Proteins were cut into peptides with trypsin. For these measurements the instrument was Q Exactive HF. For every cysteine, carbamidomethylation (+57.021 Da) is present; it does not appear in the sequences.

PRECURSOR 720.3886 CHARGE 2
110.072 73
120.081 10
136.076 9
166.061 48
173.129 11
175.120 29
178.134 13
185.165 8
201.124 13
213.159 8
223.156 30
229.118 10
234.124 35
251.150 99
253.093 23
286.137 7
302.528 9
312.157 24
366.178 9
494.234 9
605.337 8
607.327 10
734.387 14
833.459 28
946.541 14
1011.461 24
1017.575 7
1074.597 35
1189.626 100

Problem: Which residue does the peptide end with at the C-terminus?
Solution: Arginine (R).

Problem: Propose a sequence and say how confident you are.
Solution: LHDGALVESVLMR - secure

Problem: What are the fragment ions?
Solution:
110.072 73 imm H
120.081 10 ?
136.076 9 ?
166.061 48 ?
173.129 11 ?
175.120 29 y1+
178.134 13 ?
185.165 8 internal LV-CO
201.124 13 internal VE-CO
213.159 8 internal LV
223.156 30 a2+
229.118 10 internal VE
234.124 35 ?
251.150 99 b2+
253.093 23 internal HD
286.137 7 ?
302.528 9 ?
312.157 24 ?
366.178 9 b3+
494.234 9 b5+
605.337 8 y5+
607.327 10 b6+
734.387 14 y6+
833.459 28 y7+
946.541 14 y8+
1011.461 24 ?
1017.575 7 y9+
1074.597 35 y10+
1189.626 100 y11+